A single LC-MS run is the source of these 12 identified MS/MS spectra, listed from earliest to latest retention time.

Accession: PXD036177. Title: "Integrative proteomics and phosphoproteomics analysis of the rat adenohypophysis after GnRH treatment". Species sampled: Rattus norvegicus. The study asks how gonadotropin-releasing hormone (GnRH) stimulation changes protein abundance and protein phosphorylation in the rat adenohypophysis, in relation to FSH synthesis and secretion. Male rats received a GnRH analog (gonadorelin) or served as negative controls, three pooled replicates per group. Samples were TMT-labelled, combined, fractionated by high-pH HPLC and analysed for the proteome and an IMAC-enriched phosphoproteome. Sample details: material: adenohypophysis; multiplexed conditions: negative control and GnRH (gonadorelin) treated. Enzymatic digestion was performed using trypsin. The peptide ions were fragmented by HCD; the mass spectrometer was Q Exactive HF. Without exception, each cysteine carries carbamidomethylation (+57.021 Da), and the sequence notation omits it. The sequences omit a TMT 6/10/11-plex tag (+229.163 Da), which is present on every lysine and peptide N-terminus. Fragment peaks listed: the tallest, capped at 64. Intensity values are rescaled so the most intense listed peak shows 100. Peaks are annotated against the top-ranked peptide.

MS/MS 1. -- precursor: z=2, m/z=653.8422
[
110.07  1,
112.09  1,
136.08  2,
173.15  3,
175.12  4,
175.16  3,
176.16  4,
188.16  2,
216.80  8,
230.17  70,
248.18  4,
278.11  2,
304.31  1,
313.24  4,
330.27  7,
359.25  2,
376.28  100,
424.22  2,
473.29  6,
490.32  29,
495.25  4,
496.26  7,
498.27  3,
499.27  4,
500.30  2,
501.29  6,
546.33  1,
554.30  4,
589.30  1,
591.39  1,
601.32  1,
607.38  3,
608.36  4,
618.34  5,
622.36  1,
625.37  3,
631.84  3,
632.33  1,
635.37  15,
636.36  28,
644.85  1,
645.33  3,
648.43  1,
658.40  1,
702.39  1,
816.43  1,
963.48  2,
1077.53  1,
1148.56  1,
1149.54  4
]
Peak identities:
R-NH3 immonium: 112.09
y1: 175.12
intact tag: 230.17
b3: 589.30
precursor-NH3++: 645.33
b4: 702.39
b5: 816.43
y8: 963.48
Call: NMNLNTTNR
Match confidence: very likely

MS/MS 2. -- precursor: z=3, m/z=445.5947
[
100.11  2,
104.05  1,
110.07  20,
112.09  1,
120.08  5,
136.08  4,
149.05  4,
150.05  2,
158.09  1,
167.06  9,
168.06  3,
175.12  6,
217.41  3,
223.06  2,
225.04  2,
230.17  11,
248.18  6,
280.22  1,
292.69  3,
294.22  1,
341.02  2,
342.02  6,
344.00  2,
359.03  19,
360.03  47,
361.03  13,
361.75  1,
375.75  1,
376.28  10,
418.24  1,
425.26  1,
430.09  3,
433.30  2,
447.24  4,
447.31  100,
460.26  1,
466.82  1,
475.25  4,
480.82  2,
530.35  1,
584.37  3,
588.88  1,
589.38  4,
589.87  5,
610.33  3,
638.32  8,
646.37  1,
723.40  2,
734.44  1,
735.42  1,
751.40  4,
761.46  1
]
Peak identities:
M immonium: 104.05
H immonium: 110.07
Y immonium: 136.08
intact tag: 230.17
y3++: 292.69
y1: 376.28
y2: 447.31
b3: 475.25
y3: 584.37
a4: 610.33
b4: 638.32
a5: 723.40
b5: 751.40
Call: GMGYLHAK
Match confidence: very likely

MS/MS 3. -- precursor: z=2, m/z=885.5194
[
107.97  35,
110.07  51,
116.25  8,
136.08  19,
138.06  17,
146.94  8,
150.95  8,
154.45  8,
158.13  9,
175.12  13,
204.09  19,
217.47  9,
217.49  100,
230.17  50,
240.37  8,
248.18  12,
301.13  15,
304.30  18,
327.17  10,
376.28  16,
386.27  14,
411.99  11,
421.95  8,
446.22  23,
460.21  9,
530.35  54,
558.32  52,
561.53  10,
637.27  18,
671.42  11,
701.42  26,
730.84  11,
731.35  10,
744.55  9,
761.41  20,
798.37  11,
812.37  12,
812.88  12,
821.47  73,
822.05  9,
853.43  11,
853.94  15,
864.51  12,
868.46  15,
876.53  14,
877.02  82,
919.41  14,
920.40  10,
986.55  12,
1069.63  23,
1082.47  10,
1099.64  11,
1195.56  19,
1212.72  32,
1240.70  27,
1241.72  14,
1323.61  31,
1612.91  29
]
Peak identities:
intact tag: 230.17
y1: 376.28
b1: 386.27
y3: 530.35
b3: 558.32
b4: 671.42
y5: 701.42
precursor-H2O++: 876.53
precursor-NH3++: 877.02
y8: 986.55
b8: 1069.63
y9: 1099.64
y10: 1212.72
b10: 1240.70
Call: RGDIIGVEGNPGK
Match confidence: near certain

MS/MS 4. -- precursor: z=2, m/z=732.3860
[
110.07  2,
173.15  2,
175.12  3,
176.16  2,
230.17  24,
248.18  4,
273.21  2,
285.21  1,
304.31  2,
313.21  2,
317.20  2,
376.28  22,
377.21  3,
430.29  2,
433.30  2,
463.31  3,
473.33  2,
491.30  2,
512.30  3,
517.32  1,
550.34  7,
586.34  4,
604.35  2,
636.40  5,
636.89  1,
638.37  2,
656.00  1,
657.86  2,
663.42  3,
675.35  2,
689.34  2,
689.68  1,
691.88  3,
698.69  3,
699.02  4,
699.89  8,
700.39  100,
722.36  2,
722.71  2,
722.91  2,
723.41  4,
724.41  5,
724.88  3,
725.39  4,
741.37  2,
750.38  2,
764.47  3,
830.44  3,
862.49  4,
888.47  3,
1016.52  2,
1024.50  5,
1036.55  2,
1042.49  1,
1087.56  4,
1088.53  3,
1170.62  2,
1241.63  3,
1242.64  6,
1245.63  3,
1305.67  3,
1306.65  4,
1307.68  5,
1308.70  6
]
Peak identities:
intact tag: 230.17
y1: 376.28
b1: 377.21
y2: 491.30
b3-CH4SO: 512.30
y3: 638.37
precursor-CH4SO++: 700.39
y4: 725.39
y5: 888.47
y6: 1016.52
y7: 1087.56
Call: M(ox)AQYSFDK
Match confidence: very likely

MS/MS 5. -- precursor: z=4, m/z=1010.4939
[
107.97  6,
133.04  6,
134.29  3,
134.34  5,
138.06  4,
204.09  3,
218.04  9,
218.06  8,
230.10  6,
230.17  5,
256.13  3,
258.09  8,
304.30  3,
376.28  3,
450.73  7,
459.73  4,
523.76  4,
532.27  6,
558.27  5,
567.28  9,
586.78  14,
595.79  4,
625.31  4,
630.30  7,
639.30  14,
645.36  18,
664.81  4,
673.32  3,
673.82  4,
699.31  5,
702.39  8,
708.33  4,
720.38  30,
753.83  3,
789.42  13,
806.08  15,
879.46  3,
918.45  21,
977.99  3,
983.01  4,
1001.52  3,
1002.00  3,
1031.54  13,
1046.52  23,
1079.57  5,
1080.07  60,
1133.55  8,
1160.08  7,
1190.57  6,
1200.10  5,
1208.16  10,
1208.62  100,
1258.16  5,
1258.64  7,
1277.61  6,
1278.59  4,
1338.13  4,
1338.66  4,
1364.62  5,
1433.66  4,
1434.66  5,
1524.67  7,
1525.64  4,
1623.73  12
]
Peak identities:
C(cam) immonium: 133.04
internal-PC-CO: 230.10
intact tag: 230.17
internal-PC: 258.09
y1: 376.28
b3: 532.27
b4: 645.36
b5: 702.39
y14+++: 720.38
b6: 789.42
y16+++: 806.08
y5: 879.46
b7: 918.45
y12++: 983.01
y13++: 1031.54
b8: 1046.52
y14++: 1080.07
b9: 1133.55
y15++: 1160.08
b10: 1190.57
y16-NH3++: 1200.10
y16++: 1208.62
y17++: 1258.16
b11: 1277.61
b12: 1364.62
b13: 1524.67
b14: 1623.73
Call: ACALGSEQSGSSCVPCPPGHYIEKETNQCK
Match confidence: near certain

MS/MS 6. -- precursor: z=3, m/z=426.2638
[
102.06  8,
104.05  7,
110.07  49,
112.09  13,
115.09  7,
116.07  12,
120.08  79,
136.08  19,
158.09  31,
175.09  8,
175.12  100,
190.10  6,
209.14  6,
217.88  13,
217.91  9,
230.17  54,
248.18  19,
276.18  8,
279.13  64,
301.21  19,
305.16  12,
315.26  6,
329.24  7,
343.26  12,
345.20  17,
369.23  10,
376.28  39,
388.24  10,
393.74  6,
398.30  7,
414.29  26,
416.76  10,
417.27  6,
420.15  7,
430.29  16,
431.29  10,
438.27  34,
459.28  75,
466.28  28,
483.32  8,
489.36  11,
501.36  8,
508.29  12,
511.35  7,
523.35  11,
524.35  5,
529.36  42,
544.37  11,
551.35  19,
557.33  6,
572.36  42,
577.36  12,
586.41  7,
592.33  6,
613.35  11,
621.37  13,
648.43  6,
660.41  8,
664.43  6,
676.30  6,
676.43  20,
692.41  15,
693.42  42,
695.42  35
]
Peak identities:
H immonium: 110.07
R-NH3 immonium: 112.09
F immonium: 120.08
y1-NH3: 158.09
y1: 175.12
intact tag: 230.17
b3++: 276.18
b1: 301.21
y3: 369.23
b2: 438.27
y4: 466.28
a3: 523.35
b3: 551.35
y5: 613.35
b4: 664.43
Call: AHLLFPPPR
Match confidence: near certain

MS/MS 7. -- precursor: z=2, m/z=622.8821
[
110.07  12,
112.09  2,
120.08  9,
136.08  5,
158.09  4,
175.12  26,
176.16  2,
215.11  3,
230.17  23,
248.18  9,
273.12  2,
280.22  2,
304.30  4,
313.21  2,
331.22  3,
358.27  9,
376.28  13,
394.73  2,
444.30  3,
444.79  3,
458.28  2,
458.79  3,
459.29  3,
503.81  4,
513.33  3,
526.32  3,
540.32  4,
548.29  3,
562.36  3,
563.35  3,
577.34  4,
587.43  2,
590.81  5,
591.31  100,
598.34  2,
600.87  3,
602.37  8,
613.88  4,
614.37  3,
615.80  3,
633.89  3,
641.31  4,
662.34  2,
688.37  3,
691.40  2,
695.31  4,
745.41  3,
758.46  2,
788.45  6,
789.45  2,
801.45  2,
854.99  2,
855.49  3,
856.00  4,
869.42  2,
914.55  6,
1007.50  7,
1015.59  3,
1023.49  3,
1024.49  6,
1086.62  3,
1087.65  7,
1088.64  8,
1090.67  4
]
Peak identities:
R-NH3 immonium: 112.09
y1-NH3: 158.09
y1: 175.12
y2-NH3: 215.11
intact tag: 230.17
b1: 331.22
b2: 444.30
precursor-H2O++: 613.88
precursor-NH3++: 614.37
y7: 688.37
b5: 758.46
y8: 801.45
b7: 914.55
Call: TLLNSVGVGR
Match confidence: very likely

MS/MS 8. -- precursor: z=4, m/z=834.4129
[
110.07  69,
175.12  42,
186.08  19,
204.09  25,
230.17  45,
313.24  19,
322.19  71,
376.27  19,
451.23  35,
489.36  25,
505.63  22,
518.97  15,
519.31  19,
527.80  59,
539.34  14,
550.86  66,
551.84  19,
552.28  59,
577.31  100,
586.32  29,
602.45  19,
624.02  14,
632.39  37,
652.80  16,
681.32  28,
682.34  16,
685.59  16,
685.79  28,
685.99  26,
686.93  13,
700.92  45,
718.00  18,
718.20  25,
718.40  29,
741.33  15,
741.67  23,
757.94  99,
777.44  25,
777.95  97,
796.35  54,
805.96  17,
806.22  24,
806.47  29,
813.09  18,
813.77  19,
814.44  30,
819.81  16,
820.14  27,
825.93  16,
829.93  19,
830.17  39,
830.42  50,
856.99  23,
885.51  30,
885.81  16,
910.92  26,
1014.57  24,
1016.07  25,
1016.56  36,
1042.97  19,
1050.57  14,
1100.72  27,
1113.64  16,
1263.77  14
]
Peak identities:
H immonium: 110.07
intact tag: 230.17
y1: 376.27
y6++: 527.80
y2: 539.34
y15+++: 741.33
y15+++ isotope: 741.67
y11-H2O++: 830.42
b7: 885.51
b8: 1014.57
y14++: 1042.97
b9: 1113.64
Call: LTGVAVDEVHCCSQWGHDFRPDYK
Match confidence: very likely

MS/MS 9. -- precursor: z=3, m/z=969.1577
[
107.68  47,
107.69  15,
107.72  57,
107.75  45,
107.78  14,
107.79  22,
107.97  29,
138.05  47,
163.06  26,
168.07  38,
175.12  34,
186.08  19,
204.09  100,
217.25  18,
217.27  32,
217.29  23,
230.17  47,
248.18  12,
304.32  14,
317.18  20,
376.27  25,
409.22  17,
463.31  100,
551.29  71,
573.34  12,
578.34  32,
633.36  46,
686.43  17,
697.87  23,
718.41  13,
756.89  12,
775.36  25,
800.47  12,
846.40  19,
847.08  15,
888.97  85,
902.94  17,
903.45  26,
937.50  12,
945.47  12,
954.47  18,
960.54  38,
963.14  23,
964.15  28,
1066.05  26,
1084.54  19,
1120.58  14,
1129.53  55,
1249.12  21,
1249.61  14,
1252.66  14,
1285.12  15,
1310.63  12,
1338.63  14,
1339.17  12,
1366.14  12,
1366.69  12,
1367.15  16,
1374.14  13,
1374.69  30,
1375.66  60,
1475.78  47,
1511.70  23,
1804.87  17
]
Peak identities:
y1: 175.12
intact tag: 230.17
y3: 409.22
b9++: 551.29
b12++: 697.87
b6: 775.36
b7: 846.40
b16++: 888.97
y16++: 902.94
y16++ isotope: 903.45
b8: 945.47
precursor-H2O+++: 963.14
y19++: 1066.05
b9-NH3: 1084.54
b20++: 1120.58
y9: 1129.53
b22++: 1249.12
y13: 1511.70
y16: 1804.87
Call: GCGAAEAVRPPVPAVDFTNTQEAYR
Match confidence: very likely

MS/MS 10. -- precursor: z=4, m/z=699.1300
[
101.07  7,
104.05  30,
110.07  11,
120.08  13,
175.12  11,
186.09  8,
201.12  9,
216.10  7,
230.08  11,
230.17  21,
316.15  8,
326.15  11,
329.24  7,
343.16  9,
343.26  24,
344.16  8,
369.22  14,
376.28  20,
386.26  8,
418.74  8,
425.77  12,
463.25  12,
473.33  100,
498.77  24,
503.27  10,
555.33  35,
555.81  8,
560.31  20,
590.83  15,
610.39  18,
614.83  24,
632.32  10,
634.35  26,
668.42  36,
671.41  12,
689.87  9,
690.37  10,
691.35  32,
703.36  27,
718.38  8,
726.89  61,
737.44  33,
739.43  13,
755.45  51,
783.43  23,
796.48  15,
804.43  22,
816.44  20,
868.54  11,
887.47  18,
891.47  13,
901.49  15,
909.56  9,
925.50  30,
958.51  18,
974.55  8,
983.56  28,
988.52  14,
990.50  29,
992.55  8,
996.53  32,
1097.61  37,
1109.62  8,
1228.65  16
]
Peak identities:
Q immonium: 101.07
M immonium: 104.05
H immonium: 110.07
internal-GQ: 186.09
internal-LS: 201.12
internal-QS: 216.10
internal-DN: 230.08
intact tag: 230.17
internal-DLS: 316.15
internal-LDN: 343.16
b1: 343.26
internal-GQSA: 344.16
y1: 376.28
y6++: 463.25
y2: 473.33
y7++: 498.77
b3: 555.33
y9++: 590.83
y3: 610.39
y10++: 634.35
b4: 668.42
y11-NH3++: 689.87
y11-NH3++ isotope: 690.37
y12++: 726.89
b5-H2O: 737.44
y4: 739.43
b5: 755.45
y13++: 783.43
b6: 868.54
y6: 925.50
b7: 983.56
y7: 996.53
b8: 1097.61
y8: 1109.62
b9: 1228.65
Call: LPDLSLDNMIGQSAIAGEEHPK
Match confidence: near certain
Likely also present: AVCMLSNTTAIAEAWAR (3+), giving y1 175.12, y4 503.27, b3 560.31, y5 632.32, b4 691.35, y6 703.36, b5 804.43, y7 816.44, y8 887.47, b6 891.47, y9 988.52

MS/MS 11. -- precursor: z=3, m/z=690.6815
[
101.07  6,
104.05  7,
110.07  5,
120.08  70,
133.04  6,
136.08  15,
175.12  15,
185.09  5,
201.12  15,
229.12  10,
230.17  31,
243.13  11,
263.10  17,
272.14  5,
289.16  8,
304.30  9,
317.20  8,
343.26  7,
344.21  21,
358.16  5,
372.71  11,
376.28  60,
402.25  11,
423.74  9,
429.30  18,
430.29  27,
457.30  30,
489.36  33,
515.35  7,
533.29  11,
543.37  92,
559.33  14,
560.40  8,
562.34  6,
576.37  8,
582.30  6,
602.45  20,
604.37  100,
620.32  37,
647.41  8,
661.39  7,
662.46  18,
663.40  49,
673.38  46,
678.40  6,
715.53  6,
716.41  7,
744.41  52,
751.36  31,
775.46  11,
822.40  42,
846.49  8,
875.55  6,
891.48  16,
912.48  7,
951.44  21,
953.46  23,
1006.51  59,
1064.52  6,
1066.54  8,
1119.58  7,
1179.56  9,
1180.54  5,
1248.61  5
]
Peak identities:
M immonium: 104.05
F immonium: 120.08
y1: 175.12
internal-DL-CO: 201.12
internal-DL: 229.12
intact tag: 230.17
internal-LE: 243.13
internal-FD: 263.10
y2-NH3: 272.14
y2: 289.16
b1: 343.26
internal-DLE: 358.16
y3: 402.25
b2: 430.29
y4: 533.29
b3: 559.33
y5: 620.32
b4: 673.38
a5: 716.41
b5: 744.41
y6: 751.36
y7: 822.40
b6: 891.48
y8: 951.44
b7: 1006.51
y9: 1064.52
b8: 1119.58
y10: 1179.56
Call: LSENAFDLEAMSMLNR
Match confidence: near certain

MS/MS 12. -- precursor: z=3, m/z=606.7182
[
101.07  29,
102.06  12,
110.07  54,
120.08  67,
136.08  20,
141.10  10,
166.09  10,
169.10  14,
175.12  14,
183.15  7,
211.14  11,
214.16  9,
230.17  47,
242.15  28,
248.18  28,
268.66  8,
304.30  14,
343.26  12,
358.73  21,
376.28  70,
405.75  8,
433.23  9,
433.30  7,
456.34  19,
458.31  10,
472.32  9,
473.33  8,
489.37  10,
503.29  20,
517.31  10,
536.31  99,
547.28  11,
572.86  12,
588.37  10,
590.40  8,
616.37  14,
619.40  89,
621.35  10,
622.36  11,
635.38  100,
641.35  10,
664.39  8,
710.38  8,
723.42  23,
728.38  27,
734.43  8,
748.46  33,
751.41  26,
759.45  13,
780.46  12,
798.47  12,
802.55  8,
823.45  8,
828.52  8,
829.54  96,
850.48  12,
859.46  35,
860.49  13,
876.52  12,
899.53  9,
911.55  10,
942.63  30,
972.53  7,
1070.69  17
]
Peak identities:
Q immonium: 101.07
Y immonium: 136.08
internal-PL-CO: 183.15
internal-PL: 211.14
internal-LQ-CO: 214.16
intact tag: 230.17
internal-LQ: 242.15
y2++: 268.66
b1: 343.26
y1: 376.28
b2: 456.34
y2: 536.31
b3: 619.40
y3: 635.38
y4: 748.46
b5: 829.54
y5: 876.52
b6: 942.63
b7: 1070.69
Call: LLYPLLQIVCK
Match confidence: near certain